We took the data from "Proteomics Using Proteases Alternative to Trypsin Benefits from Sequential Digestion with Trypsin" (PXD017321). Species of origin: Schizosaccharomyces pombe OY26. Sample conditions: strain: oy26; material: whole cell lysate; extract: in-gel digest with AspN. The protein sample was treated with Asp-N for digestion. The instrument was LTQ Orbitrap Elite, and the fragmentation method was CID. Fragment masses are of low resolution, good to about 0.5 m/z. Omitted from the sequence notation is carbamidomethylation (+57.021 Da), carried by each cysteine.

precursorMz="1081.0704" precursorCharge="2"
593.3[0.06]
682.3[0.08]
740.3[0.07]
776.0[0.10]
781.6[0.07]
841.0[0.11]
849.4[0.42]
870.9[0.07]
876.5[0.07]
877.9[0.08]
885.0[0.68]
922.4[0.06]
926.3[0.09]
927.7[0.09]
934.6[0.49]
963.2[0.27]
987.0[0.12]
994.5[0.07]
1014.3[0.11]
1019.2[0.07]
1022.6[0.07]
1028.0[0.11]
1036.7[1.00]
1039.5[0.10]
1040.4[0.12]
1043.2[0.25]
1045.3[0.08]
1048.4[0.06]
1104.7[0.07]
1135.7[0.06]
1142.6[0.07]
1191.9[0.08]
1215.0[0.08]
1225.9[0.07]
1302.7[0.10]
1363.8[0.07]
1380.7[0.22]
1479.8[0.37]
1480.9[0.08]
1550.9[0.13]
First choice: DDVAGVALGGALKNVVAM[Oxidation]AVGFA [99%]
Modified residues: oxidation on M18 | Error: +0.6 ppm | Share of listed intensity explained: 65% | Bond coverage: 10 of 22 | Protein: Glycerol-3-phosphate dehydrogenase [NAD(+)] 1 (gpd1, P21696) | Measured neutral mass: 2160.126 Da | Order not fixed by the main ion series: D1-L12, N14-V15
Peak identities: y6-H2O = 593.3; y7 = 682.3; b17^2+ = 776.0; b18^2+ = 849.4; b19^2+ = 885.0; b20^2+ = 934.6; b21^2+ = 963.2; y10 = 994.5; b12-NH3 = 1022.6; b22^2+ = 1036.7; b12 = 1039.5; b15 = 1380.7; b16 = 1479.8; b16 iso1 = 1480.9; b17 = 1550.9